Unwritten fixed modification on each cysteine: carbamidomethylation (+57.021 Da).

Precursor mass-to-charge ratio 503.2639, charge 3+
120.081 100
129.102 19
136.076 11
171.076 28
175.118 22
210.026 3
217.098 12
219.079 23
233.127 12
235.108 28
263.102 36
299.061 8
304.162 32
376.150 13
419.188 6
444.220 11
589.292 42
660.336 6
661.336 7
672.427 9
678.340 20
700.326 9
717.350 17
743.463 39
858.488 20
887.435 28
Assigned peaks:
ion	m/z
y1 +R	175.12
y2 +E	304.16
y3 +D	419.19
y5 +GL	589.29
y6 +Q	717.35
b6	678.34
y6-17	700.33
b6-18	660.34
int(FD-28)	235.11
int(FD)	263.10
immonium F	120.08
Best candidate: KSLFDSIQGLDER
Estimated confidence: 0.99
Modified residues: none
Elemental formula: C65H106N18O23
Calculated mass: 1506.7678 Da
Intensity explained: 57%
Backbone bonds with an ion: 6 of 12
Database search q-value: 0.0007
Protein's organism: Pseudomonas putida
Order taken from the database: K1-S6, G9-L10

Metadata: Origin (species): Pseudomonas putida KT2440. Sample conditions: strain: PaW85 (KT2440 isogenic); material: whole cells; genotype: truA deletion; medium: M9 glucose + casamino acids; time: mid-log phase. Proteolytic enzyme: trypsin. What were the spectra measured on? LTQ Orbitrap XL.